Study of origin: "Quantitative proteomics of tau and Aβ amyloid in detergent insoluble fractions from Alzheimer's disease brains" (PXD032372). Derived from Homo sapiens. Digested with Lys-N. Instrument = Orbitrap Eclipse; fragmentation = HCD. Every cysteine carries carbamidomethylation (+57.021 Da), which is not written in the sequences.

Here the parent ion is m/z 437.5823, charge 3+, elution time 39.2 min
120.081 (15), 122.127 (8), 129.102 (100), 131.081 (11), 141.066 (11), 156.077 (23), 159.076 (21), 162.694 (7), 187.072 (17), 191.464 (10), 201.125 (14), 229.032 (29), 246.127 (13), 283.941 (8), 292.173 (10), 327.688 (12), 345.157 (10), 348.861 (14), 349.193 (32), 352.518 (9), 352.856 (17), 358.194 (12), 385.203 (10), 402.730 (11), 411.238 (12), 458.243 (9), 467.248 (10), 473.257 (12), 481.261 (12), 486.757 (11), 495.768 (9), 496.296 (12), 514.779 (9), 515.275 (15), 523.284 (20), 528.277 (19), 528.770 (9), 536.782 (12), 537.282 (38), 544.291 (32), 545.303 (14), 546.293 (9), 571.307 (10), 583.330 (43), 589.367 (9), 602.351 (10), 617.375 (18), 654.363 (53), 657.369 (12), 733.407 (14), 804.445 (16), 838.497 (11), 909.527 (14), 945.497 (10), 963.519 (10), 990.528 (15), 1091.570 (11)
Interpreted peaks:
654.363	y(6)
583.330	y(5)
544.291	b(5)
909.527	y(9)
496.296	y(4)
327.688	y(6)^2+
411.238	y(8)-17^2+
657.369	b(6)
473.257	b(4)
838.497	y(8)
345.157	internal CLA
602.351	b(11)-18^2+
292.173	y(5)^2+
Candidate peptides:
1. KCLAALASLRHA (prob. 99%)
Mods: only the fixed ones; Monoisotopic mass: 1309.7289 Da; Precursor mass error: -2.9 ppm; Explained intensity: 26%; Bonds covered: 6 of 11; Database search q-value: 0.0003; Source protein: Interleukin enhancer-binding factor 3 (ILF3, Q12906); Measured neutral mass: 1309.725 Da